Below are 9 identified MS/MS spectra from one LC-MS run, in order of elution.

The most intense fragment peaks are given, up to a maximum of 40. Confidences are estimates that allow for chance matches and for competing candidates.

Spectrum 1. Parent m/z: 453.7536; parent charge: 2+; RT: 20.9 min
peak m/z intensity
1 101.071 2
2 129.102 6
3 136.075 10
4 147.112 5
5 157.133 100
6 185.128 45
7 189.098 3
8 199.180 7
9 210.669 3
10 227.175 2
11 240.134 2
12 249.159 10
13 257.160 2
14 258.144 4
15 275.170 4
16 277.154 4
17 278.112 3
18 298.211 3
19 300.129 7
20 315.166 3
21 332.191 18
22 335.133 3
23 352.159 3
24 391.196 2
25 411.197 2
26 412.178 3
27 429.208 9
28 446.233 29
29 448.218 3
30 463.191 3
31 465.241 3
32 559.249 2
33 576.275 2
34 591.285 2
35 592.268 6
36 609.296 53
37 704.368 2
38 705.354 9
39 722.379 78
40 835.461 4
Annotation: 147.112: y_1, 275.170: y_2, 332.191: y_3, 446.233: y_4, 609.296: y_5, 722.379: y_6, 835.461: y_7, 185.128: b_2, 298.211: b_3, 129.102: y_1-H2O, 257.160: y_2-H2O, 258.144: y_2-NH3, 315.166: y_3-NH3, 429.208: y_4-NH3, 592.268: y_5-NH3, 705.354: y_6-NH3, 157.133: a_2, 199.180: int. LL-CO, 227.175: int. LL, 249.159: int. LY-CO, 277.154: int. LY, 278.112: int. YN, 300.129: int. NGQ, 335.133: int. YNG, 391.196: int. LYN, 448.218: int. LYNG, 463.191: int. YNGQ, 101.071: immonium Q, 136.075: immonium Y
Interpretation: ALLYNGQK
Confidence: 99%
Alternatives: n/a
Elemental formula: C41H67N11O12
Share of listed intensity explained: 94%
Order taken from the database: none

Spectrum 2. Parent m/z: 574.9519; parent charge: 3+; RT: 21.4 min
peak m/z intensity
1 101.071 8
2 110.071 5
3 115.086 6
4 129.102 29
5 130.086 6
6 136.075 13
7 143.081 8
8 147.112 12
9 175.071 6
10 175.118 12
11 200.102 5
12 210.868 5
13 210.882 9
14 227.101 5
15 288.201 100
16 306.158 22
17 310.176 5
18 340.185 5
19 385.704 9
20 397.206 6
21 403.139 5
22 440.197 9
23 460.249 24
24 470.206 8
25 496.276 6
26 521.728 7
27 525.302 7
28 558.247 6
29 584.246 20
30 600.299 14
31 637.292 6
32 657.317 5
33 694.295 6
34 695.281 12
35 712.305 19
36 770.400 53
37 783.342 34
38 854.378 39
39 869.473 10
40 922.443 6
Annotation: 147.112: y_1, 310.176: y_2, 470.206: y_3, 584.246: y_4, 712.305: y_5, 783.342: y_6, 854.378: y_7, 175.071: b_2, 600.299: b_6, 770.400: b_8, 385.704: b_8++, 869.473: b_9, 129.102: y_1-H2O, 130.086: y_1-NH3, 695.281: y_5-NH3, 115.086: int. AA-CO, 143.081: int. AA, 200.102: int. AQ, 227.101: int. PE, 340.185: int. PEI, 397.206: int. PEIG, 403.139: int. QNC[Carbamidomethyl], 496.276: int. PEIGV, 101.071: immonium Q, 136.075: immonium Y
Interpretation: SSAKPEIGVAAQNC[Carbamidomethyl]YK
Confidence: 98%
Alternatives: n/a
Elemental formula: C73H119N21O25S
Share of listed intensity explained: 60%
Order taken from the database: A3-E6, I7-G8

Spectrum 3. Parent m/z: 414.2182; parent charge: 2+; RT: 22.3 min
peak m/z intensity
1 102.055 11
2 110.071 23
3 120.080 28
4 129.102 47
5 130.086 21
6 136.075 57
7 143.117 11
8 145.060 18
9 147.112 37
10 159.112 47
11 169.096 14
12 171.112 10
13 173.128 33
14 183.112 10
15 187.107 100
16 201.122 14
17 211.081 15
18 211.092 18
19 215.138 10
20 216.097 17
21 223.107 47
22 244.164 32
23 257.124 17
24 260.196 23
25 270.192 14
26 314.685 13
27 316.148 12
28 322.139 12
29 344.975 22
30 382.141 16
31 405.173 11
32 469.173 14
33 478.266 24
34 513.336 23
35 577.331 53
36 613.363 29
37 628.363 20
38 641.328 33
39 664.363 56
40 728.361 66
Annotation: 147.112: y_1, 260.196: y_2, 478.266: y_4, 641.328: y_5, 728.361: y_6, 187.107: b_2, 129.102: y_1-H2O, 130.086: y_1-NH3, 577.331: y_5-CH4SO, 664.363: y_6-CH4SO, 169.096: b_2-H2O, 159.112: a_2, 322.139: int. SYA, 382.141: int. YAM[Oxidation], 469.173: int. SYAM[Oxidation], 136.075: immonium Y
Interpretation: VSYAM[Oxidation]IK
Confidence: 99%
Alternatives: n/a
Elemental formula: C37H62N8O11S
Share of listed intensity explained: 58%
Order taken from the database: A4-M5

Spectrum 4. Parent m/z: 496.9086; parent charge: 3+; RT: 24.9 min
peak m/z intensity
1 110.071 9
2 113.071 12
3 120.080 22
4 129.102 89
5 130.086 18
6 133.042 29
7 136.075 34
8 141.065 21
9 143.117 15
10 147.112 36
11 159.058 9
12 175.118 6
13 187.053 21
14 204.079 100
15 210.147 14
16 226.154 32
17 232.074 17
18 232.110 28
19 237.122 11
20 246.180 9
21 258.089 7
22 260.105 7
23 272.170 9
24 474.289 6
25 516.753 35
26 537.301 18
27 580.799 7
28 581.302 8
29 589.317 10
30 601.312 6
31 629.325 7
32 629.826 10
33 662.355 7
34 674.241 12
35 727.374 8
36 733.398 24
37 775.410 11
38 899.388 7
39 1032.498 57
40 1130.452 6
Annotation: 147.112: y_1, 246.180: y_2, 474.289: y_4, 589.317: y_5, 775.410: y_7, 1032.498: y_9, 516.753: y_9++, 580.799: y_10++, 629.325: y_11++, 232.074: b_2, 1130.452: b_10, 129.102: y_1-H2O, 130.086: y_1-NH3, 133.042: a_1, 204.079: a_2, 226.154: int. PK, 258.089: int. PC[Carbamidomethyl], 674.241: int. PC[Carbamidomethyl]SVDD, 581.302: y_10++ iso1, 629.826: y_11++ iso1
Interpretation: C[Carbamidomethyl]APKPC[Carbamidomethyl]SVDDIVK
Confidence: 99%
Alternatives: n/a
Elemental formula: C62H105N17O21S2
Share of listed intensity explained: 64%
Order taken from the database: C1-A2, P5-C6, S7-V8

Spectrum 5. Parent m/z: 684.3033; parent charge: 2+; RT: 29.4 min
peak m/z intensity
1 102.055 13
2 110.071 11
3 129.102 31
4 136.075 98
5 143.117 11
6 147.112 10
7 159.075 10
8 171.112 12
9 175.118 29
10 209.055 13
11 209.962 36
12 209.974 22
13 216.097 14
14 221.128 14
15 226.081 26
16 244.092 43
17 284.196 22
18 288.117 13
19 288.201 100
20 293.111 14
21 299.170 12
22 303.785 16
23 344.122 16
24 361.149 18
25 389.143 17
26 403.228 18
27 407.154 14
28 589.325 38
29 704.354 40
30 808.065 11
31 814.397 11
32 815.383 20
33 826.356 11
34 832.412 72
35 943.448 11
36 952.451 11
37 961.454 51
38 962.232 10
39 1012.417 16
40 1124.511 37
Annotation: 175.118: y_1, 288.201: y_2, 403.228: y_3, 589.325: y_5, 704.354: y_6, 832.412: y_7, 961.454: y_8, 1124.511: y_9, 244.092: b_2, 407.154: b_3, 814.397: y_7-H2O, 815.383: y_7-NH3, 943.448: y_8-H2O, 226.081: b_2-H2O, 389.143: b_3-H2O, 102.055: a_1, 216.097: a_2, 293.111: int. YE, 136.075: immonium Y
Interpretation: ENYEQDSVDIR
Confidence: 99%
Alternatives: n/a
Elemental formula: C56H86N16O24
Share of listed intensity explained: 67%
Order taken from the database: E1-N2, S7-V8

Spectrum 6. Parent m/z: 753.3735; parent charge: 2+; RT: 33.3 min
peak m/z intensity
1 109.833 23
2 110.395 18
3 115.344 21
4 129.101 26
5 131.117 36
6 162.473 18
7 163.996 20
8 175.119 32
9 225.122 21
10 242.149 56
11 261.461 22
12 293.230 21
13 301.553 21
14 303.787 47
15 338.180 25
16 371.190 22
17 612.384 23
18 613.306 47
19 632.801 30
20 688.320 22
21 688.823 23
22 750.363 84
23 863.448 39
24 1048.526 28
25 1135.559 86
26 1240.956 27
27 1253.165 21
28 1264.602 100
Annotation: 175.119: y_1, 338.180: y_2, 613.306: y_4, 750.363: y_5, 863.448: y_6, 1048.526: y_8, 1135.559: y_9, 1264.602: y_10, 632.801: y_10++, 242.149: b_2, 371.190: b_3, 688.320: y_11-NH3++, 225.122: b_2-NH3, 688.823: y_11-NH3++ iso1
Interpretation: LQESNALHQFYR
Confidence: 99%
Alternatives: n/a
Elemental formula: C67H100N20O20
Share of listed intensity explained: 64%
Order taken from the database: L1-Q2, N5-A6, Q9-F10

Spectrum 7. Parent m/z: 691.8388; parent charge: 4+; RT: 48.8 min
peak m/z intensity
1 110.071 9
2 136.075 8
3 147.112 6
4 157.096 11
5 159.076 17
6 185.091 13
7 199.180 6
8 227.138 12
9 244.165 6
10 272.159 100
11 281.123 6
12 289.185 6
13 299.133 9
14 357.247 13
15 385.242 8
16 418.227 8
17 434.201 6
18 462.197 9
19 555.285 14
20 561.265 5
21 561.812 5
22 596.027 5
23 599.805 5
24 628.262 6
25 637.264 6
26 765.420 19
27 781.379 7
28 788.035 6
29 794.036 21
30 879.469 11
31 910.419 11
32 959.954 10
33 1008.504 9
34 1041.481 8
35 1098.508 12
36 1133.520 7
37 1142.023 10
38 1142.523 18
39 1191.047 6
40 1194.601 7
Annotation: 147.112: y_1, 289.185: y_3, 418.227: y_4, 555.285: y_5, 765.420: y_7, 879.469: y_8, 1008.504: y_9, 1194.601: y_11, 781.379: y_14++, 910.419: y_16++, 959.954: y_17++, 1041.481: y_18++, 1098.508: y_19++, 1142.023: y_20++, 794.036: y_21+++, 159.076: b_2, 272.159: b_3, 385.242: b_4, 1133.520: y_20-NH3++, 244.165: a_3, 357.247: a_4, 157.096: int. PS-CO, 185.091: int. PS, 281.123: int. PSN-H2O, 299.133: int. PSN, 462.197: int. PSNY, 561.265: int. PSNYV, 110.071: immonium H, 136.075: immonium Y, 1142.523: y_20++ iso1
Interpretation: TGLIPSNYVEEHTESVENPLHEAAK
Confidence: 99%
Alternatives: n/a
Elemental formula: C120H186N32O43
Share of listed intensity explained: 86%
Order taken from the database: T1-G2, H12-E14, S15-V16, P19-L20

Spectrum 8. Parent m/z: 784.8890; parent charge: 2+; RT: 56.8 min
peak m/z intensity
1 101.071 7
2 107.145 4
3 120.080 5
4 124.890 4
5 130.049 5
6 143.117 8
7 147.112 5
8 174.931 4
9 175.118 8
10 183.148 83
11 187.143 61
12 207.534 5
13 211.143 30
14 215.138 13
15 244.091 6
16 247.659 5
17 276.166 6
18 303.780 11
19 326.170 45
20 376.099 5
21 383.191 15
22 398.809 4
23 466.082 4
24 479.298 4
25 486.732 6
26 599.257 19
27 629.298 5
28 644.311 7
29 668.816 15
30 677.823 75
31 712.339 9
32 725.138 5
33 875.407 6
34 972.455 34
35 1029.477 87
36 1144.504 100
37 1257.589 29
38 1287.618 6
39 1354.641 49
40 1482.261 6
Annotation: 175.118: y_1, 276.166: y_2, 599.257: y_4, 712.339: y_5, 875.407: y_6, 972.455: y_7, 486.732: y_7++, 1029.477: y_8, 1144.504: y_9, 1257.589: y_10, 629.298: y_10++, 1354.641: y_11, 677.823: y_11++, 215.138: b_2, 668.816: y_11-H2O++, 187.143: a_2, 183.148: int. IP-CO, 211.143: int. IP, 326.170: int. PLD, 383.191: int. PLDG
Interpretation: TIPLDGPYLC[Carbamidomethyl]YTR
Confidence: 99%
Alternatives: n/a
Elemental formula: C71H109N17O21S
Share of listed intensity explained: 86%
Order taken from the database: T1-I2, C10-Y11

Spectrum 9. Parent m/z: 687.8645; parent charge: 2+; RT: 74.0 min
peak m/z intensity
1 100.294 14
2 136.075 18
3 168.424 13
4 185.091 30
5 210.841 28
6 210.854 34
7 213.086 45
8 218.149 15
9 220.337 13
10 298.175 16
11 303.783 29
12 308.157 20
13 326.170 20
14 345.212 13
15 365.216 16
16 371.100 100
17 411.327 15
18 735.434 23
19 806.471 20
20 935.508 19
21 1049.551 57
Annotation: 218.149: y_2, 365.216: y_3, 735.434: y_7, 806.471: y_8, 935.508: y_9, 1049.551: y_10, 213.086: b_2, 326.170: b_3, 308.157: b_3-H2O, 185.091: a_2, 298.175: a_3
Interpretation: DPINEAVASIFAK
Confidence: 99%
Alternatives: n/a
Elemental formula: C62H99N15O20
Share of listed intensity explained: 50%
Order taken from the database: D1-P2, V7-I10, A12-K13

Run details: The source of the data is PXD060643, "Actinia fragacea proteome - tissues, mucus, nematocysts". Taxonomy: Actinia fragacea. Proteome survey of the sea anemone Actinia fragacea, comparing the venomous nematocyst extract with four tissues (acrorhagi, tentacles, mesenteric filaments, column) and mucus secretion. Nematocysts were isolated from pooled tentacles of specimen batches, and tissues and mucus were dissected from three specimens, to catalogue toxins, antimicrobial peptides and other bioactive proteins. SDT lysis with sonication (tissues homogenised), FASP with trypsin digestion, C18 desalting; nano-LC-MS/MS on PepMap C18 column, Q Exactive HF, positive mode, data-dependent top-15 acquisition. Digestion of the proteins employed trypsin. Instrument: Q Exactive HF, HCD.